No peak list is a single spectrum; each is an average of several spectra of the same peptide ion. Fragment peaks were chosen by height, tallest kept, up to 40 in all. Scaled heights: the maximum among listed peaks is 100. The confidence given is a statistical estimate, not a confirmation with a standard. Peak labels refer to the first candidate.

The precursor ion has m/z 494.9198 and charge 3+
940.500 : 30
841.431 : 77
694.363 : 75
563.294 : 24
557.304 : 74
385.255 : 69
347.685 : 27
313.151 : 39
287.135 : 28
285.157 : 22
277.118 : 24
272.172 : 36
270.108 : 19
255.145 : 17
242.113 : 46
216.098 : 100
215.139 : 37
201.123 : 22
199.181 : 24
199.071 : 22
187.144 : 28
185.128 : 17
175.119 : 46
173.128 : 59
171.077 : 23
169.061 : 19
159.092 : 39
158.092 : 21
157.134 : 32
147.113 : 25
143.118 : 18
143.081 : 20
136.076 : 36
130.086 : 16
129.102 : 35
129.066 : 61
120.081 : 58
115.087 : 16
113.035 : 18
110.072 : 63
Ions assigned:
175.119	y1
272.172	y2
385.255	y3
557.304	y5
694.363	y6
347.685	y6^2
841.431	y7
940.500	y8
563.294	y10^2
216.098	b2
287.135	b3
158.092	y1-NH3
255.145	y2-NH3
199.071	b2-NH3
270.108	b3-NH3
115.087	int AA-CO
129.066	int AG
143.081	int AA
285.157	int GQV
110.072	imm H
120.081	imm F
Proposed peptide: TNAAGQVFHGDIPR
Assignment confidence: almost certain, 99%
Modified residues: none | Intensity explained: 62% | Bond coverage: 10 of 13 | Protein match: PTS system glucose-specific EIICB component (ptsG, P69786)

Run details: The sample was prepared from Escherichia coli. Fragmentation type: HCD.